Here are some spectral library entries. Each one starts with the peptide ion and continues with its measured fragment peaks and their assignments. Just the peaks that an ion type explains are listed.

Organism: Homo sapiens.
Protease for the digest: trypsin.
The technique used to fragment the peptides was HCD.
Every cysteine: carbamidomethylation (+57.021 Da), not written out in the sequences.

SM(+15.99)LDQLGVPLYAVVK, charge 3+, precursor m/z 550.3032
* 130.09	1725 y(1)-NH3+
* 136.08	2062 immonium Y
* 143.12	454 internal LG-CO
* 147.11	3181 y(1)+
* 171.11	791 internal LG
* 183.15	7061 internal PL-CO
* 197.13	528 internal VP
* 211.14	5913 internal PL
* 228.17	487 y(2)-H2O+
* 235.07	5581 b(2)+
* 235.11	2250 internal YA
* 242.15	615 internal QL
* 244.09	1038 internal DQ
* 246.18	3010 y(2)+
* 261.13	599 internal M(+15.99)L
* 277.15	792 internal LY
* 334.18	2494 internal YAV
* 345.25	1344 y(3)+
* 348.16	1987 b(3)+
* 348.19	1748 internal LYA
* 357.18	1526 internal LDQ
* 374.21	4836 internal PLY
* 376.15	656 internal M(+15.99)LD
* 395.25	5405 y(7)++
* 414.20	518 internal DQLG
* 416.29	2212 y(4)+
* 445.17	546 b(4)-H2O+
* 445.24	10000 internal PLYA
* 447.26	702 internal LYAV
* 463.19	2450 b(4)+
* 527.25	635 b(5)-CH4SO+
* 544.31	5088 internal PLYAV
* 573.23	1186 b(5)-H2O+
* 579.35	4932 y(5)+
* 591.25	4604 b(5)+
* 643.38	1125 internal PLYAVV
* 692.43	3303 y(6)+
* 697.35	819 b(7)-CH4SO+
* 743.34	745 b(7)-H2O+
* 761.35	1205 b(7)+
* 789.49	7671 y(7)+
Posterior probability: 99%

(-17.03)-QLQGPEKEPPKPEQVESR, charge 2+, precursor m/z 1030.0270
* 155.08	160 internal GP
* 175.12	416 y(1)+
* 227.10	732 internal PE
* 262.15	690 y(2)+
* 284.12	710 internal GPE
* 323.21	591 internal PPK
* 337.19	239 internal PEK-H2O
* 353.18	596 b(3)+
* 355.20	852 internal PEK
* 391.19	202 y(3)+
* 410.20	1143 b(4)+
* 412.18	210 internal QGPE
* 412.22	667 internal GPEK
* 484.24	316 internal PEKE
* 490.26	159 y(4)+
* 507.26	157 b(5)+
* 583.81	994 y(10)++
* 618.32	361 y(5)+
* 636.30	312 b(6)+
* 712.38	272 y(12)++
* 825.43	672 y(14)++
* 844.42	2184 y(7)+
* 853.94	588 y(15)++
* 865.44	690 a(8)+
* 875.42	952 b(8)-H2O+
* 893.44	3593 b(8)+
* 909.45	213 y(16)-NH3++
* 972.52	282 y(8)+
* 990.48	216 b(9)+
* 1021.02	541 precursor-H2O++
* 1021.52	1022 precursor-NH3++
* 1069.56	750 y(9)+
* 1148.61	160 y(10)-H2O+
* 1149.59	534 y(10)-NH3+
* 1166.61	10000 y(10)+
* 1215.64	341 b(11)+
* 1277.64	403 y(11)-H2O+
* 1295.66	1441 y(11)+
* 1423.76	421 y(12)+
* 1441.73	164 b(13)+
* 1649.85	238 y(14)+
* 1706.86	175 y(15)+
* 1797.90	240 b(16)+
Posterior probability: 99%

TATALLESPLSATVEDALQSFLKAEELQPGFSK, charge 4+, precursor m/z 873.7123
* 101.07	1047 immonium Q
* 120.08	1603 immonium F
* 129.10	1860 y(1)-H2O+
* 145.10	3083 a(2)+
* 155.08	845 b(2)-H2O+
* 173.09	3203 b(2)+
* 173.13	865 internal LS-CO
* 201.12	831 internal LS
* 234.14	1490 y(2)+
* 256.13	1628 b(3)-H2O+
* 274.14	1202 b(3)+
* 280.17	948 internal SPL-H2O
* 286.18	1107 internal TAL
* 298.18	1241 internal SPL
* 327.16	2261 b(4)-H2O+
* 345.18	1472 b(4)+
* 430.27	883 a(5)+
* 440.25	2263 b(5)-H2O+
* 458.26	3047 b(5)+
* 535.29	10000 y(5)+
* 553.34	1814 b(6)-H2O+
* 571.35	1917 b(6)+
* 646.32	1428 y(6)-NH3+
* 663.34	927 y(6)+
* 682.38	1096 b(7)-H2O+
* 700.39	1926 b(7)+
* 769.40	1992 b(8)-H2O+
* 776.42	1126 y(7)+
* 787.42	1716 b(8)+
* 790.92	871 y(14)++
* 854.95	1422 y(15)++
* 855.45	1787 y(15)++ 13C
* 905.47	1124 y(8)+
* 911.48	1271 y(16)++
* 911.99	1694 y(16)++ 13C
* 1004.52	2235 y(18)++
* 1060.53	1472 y(19)-NH3++
* 1069.05	5303 y(19)++
* 1069.55	8145 y(19)++ 13C
* 1105.56	1879 y(10)+
* 1118.58	2578 y(20)++
* 1169.10	2102 y(21)++
* 1204.60	858 y(22)++
* 1239.64	1622 y(23)-NH3++
* 1248.13	1022 y(23)++
* 1248.63	2642 y(23)++ 13C
Posterior probability: 99%

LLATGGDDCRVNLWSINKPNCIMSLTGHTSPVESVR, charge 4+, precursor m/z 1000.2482
* 110.07	1774 immonium H
* 159.09	1334 immonium W
* 175.12	1765 y(1)+
* 199.18	8507 a(2)+
* 227.18	7919 b(2)+
* 243.15	1514 internal NK
* 298.21	2599 b(3)+
* 361.22	1463 y(3)+
* 506.26	1334 y(9)++
* 585.30	1338 y(11)++
* 686.39	4341 y(6)+
* 693.35	1149 b(13)++
* 773.42	4285 y(7)+
* 874.46	4761 y(8)+
* 944.46	3521 y(17)++
* 984.47	1417 y(18)-NH3++
* 992.98	7991 y(18)++
* 995.74	2177 precursor-H2O++++
* 995.99	5864 precursor-NH3++++
* 996.24	10000 precursor-NH3++++ 13C
* 996.49	9002 b(27)+++
* 1011.51	1840 y(9)+
* 1068.54	2044 y(10)+
* 1114.05	1632 y(20)++
* 1114.55	3062 y(20)++ 13C
* 1169.58	1672 y(11)+
* 1170.59	2450 y(21)++
* 1200.58	2223 y(32)+++
* 1214.11	1151 y(22)++
* 1234.24	2116 y(33)+++
* 1257.93	3091 y(34)+++
* 1369.69	1212 y(13)+
* 1385.67	1162 b(13)+
* 1386.67	1231 b(13)+ 13C
* 1771.84	1197 y(31)++
* 1773.84	1188 y(16)+
Posterior probability: 99%

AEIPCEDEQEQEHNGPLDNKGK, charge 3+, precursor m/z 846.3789
* 102.06	533 immonium E
* 110.07	493 immonium H
* 129.10	618 y(1)-H2O+
* 155.08	501 internal GP
* 173.09	2789 a(2)+
* 201.09	9172 b(2)+
* 204.13	867 y(2)+
* 230.10	611 internal PC-CO
* 258.09	1349 internal PC
* 286.18	489 a(3)+
* 314.17	1134 b(3)+
* 332.23	333 y(3)+
* 387.13	559 internal PCE
* 446.27	1662 y(4)+
* 502.16	908 internal PCED
* 540.28	397 y(10)++
* 561.30	472 y(5)+
* 631.20	427 internal PCEDE
* 733.35	191 y(13)++
* 741.99	10000 y(19)+++
* 759.27	286 internal PCEDEQ
* 771.43	418 y(7)+
* 779.68	1822 y(20)+++
* 788.87	361 y(14)-NH3++
* 828.46	925 y(8)+
* 852.89	310 y(15)-H2O++
* 861.91	318 y(15)++
* 862.41	476 y(15)++ 13C
* 919.42	766 y(16)++
* 942.50	659 y(9)+
* 975.43	484 y(17)-NH3++
* 983.94	1149 y(17)++
* 1055.45	450 y(18)-NH3++
* 1063.96	1223 y(18)++
* 1103.48	695 y(19)-H2O++
* 1103.97	1764 y(19)-NH3++
* 1112.48	9090 y(19)++
* 1169.02	226 y(20)++
* 1169.52	471 y(20)++ 13C
Posterior probability: 99%